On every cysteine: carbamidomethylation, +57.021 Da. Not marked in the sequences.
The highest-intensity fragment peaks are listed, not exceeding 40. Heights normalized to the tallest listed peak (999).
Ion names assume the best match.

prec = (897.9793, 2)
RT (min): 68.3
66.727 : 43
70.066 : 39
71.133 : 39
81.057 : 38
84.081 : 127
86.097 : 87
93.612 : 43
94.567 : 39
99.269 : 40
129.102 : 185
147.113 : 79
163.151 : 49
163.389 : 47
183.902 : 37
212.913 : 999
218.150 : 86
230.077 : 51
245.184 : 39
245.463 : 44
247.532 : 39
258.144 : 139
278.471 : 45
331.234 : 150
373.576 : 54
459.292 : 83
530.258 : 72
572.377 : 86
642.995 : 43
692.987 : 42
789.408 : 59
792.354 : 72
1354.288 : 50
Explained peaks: y1 +K 147.113; y2 +A 218.150; y3 +L 331.234; y4 +Q 459.292; y5 +I 572.377; b5 530.258; b7 +FD 792.354; b13++ 789.408; y1-H2O 129.102; Imm-K-NH3 84.081; Imm-L/I 86.097
Top candidate: KNATDFDRFQIQLAK
Match confidence: very high
Molecular formula: C80H127N23O24; Cleavages seen: 7 of 14; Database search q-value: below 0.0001; From protein: Large subunit ribosomal protein L14e (CNAG_04799, J9VSL1); Taxon: Cryptococcus neoformans; Measured neutral mass: 1793.944 Da; Residues whose order the peaks leave open: K1-D5, F6-D7, R8-Q10

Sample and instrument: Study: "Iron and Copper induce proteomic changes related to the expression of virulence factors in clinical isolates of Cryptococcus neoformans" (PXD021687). Sample origin: Cryptococcus neoformans VNI. Cells were broken by bead beating in lysis buffer and the cytoplasmic extract was cleaned on a concentrator gel. Proteins were reduced, alkylated and digested in-gel with trypsin. Label-free nanoLC-MS/MS was run on an EASY-nLC1000 with a Q Exactive HF. Recorded for this sample: strain: clinical isolate 2807 (VNI); material: cytoplasmic protein extract of yeast cells; medium: minimal medium. The peptides come from proteins digested with trypsin. Mass spectrometer used: Q Exactive HF.